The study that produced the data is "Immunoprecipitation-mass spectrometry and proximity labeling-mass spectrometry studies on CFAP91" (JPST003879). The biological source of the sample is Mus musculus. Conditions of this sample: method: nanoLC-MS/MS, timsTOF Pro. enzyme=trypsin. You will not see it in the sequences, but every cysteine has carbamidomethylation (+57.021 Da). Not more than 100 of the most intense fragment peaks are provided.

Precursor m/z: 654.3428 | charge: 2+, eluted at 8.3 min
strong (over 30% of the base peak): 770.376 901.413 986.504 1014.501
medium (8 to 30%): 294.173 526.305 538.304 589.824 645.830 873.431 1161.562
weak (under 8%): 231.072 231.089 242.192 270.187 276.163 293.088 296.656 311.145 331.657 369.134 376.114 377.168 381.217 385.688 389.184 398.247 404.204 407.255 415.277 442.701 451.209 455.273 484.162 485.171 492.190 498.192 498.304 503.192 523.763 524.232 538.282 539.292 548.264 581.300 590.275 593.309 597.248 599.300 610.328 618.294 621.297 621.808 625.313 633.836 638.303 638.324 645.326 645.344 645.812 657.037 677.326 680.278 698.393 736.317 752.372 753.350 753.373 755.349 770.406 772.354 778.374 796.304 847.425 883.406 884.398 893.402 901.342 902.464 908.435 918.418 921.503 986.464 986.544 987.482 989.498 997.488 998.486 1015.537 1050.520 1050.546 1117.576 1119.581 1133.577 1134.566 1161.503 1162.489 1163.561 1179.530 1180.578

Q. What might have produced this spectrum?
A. RLQQEDMIFK
Confidence: confident, 99%
Could also be: none

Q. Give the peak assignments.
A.
770.376  b6+
1014.501  b8+
901.413  b7+
986.504  a8+
294.173  y2+
1161.562  b9+
538.304  y4+
645.830  prec-NH3++
526.305  b4+
1133.577  y9-H2O+
398.247  b3+
753.350  b6-NH3+
883.406  b7-H2O+
638.324  b5-NH3+
884.398  b7-NH3+
451.209  b7++
645.344  prec-H2O++
998.486  b8-NH3+ isotope
997.488  b8-NH3+
407.255  y3+
893.402  y7-NH3+
270.187  b2+
385.688  b6++
442.701  b7-NH3++
381.217  b3-NH3+
376.114  int EDM
242.192  a2+
752.372  b6-H2O+

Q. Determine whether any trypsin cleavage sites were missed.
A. 1, on the C-terminal side of R1.

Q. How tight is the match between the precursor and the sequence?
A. Expected m/z 654.3425; deviation +0.5 ppm.

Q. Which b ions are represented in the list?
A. b2, b3, b4, b6, b7, b8 and b9.

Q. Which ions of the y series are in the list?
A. y2, y3 and y4.